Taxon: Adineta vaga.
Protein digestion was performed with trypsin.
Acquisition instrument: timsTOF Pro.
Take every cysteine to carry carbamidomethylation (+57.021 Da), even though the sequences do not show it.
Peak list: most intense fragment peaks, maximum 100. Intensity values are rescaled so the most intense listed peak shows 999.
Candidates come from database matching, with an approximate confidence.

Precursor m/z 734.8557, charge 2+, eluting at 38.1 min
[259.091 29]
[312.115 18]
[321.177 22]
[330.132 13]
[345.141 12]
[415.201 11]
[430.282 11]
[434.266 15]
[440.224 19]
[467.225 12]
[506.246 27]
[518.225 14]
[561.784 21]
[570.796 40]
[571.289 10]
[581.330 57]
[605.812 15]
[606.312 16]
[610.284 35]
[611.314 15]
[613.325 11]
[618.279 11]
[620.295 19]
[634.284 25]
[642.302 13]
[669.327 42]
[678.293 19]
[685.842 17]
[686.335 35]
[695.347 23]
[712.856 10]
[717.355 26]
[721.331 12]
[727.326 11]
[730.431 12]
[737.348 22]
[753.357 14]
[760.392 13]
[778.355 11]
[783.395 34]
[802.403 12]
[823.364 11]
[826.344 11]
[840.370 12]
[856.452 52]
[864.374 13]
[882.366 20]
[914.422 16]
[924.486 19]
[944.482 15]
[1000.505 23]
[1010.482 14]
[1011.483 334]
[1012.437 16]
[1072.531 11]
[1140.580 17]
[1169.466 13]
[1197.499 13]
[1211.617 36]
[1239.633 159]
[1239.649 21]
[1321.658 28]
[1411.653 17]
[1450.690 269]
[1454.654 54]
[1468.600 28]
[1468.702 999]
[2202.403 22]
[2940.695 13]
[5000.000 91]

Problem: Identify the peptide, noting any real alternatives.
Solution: EEAKPMSDFLSSK, probability 99%

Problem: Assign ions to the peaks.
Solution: 321.18 = y(3) +SSK | 434.27 = y(4) +L | 581.33 = y(5) +F | 783.40 = y(7) +SD | 914.42 = y(8) +M | 1011.48 = y(9) +P | 506.25 = y(9)++ | 605.81 = y(11)++ +AK | 259.09 = b(2) +EE | 330.13 = b(3) +A | 518.23 = b(9)++ | 618.28 = b(11)++ +LS | 561.78 = y(10)-NH3++ | 1321.66 = y(12)-H2O | 312.12 = b(3)-H2O | 1468.70 = precursor | 606.31 = y(11)++ 13C

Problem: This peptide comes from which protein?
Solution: FACT complex subunit SSRP1 (EDS130_LOCUS22669, A0A814QK38, Adineta ricciae), residues 409 to 421 (not unique: other genes encoding it, 6).